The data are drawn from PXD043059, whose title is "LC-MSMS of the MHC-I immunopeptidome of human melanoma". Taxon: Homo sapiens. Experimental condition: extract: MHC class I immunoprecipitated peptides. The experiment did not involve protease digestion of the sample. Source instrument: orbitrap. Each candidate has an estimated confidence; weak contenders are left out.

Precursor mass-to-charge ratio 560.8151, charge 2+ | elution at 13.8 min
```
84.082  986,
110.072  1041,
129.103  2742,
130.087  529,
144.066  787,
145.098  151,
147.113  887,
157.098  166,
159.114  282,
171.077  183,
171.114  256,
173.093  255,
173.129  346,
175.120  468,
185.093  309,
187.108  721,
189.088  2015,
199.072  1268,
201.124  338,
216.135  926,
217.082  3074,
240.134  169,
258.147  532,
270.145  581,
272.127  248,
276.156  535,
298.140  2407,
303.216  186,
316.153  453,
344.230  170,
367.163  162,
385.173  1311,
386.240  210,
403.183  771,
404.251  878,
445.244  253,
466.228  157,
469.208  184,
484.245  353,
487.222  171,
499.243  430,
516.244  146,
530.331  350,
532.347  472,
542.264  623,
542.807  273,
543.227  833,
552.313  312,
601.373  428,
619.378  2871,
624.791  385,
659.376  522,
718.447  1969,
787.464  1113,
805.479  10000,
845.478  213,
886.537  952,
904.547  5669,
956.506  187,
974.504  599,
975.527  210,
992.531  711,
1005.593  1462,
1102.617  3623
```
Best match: DTVSVSKKEK (0.99)
PTMs: none
Precursor mass error: +1.9 ppm
Intensity explained: 76%
Protein match: Splicing factor 3B subunit 2 (SF3B2, Q13435)
Protein positions: 314-323
Taxon: Homo sapiens
Order taken from the database: none
Matched peaks: 147.113 y1, 276.156 y2, 404.251 y3, 532.347 y4, 619.378 y5, 718.447 y6, 805.479 y7, 904.547 y8, 1005.593 y9, 217.082 b2, 316.153 b3, 403.183 b4, 845.478 b8, 129.103 y1-18, 130.087 y1-17, 258.147 y2-18, 386.240 y3-18, 601.373 y5-18, 787.464 y7-18, 886.537 y8-18, 199.072 b2-18, 298.140 b3-18, 385.173 b4-18, 484.245 b5-18, 956.506 b9-18, 189.088 a2, 159.114 internal-VS-28, 173.129 internal-TV-28, 187.108 internal-VS, 201.124 internal-TV, 216.135 internal-SK, 344.230 internal-SKK, 84.082 imm(K-17)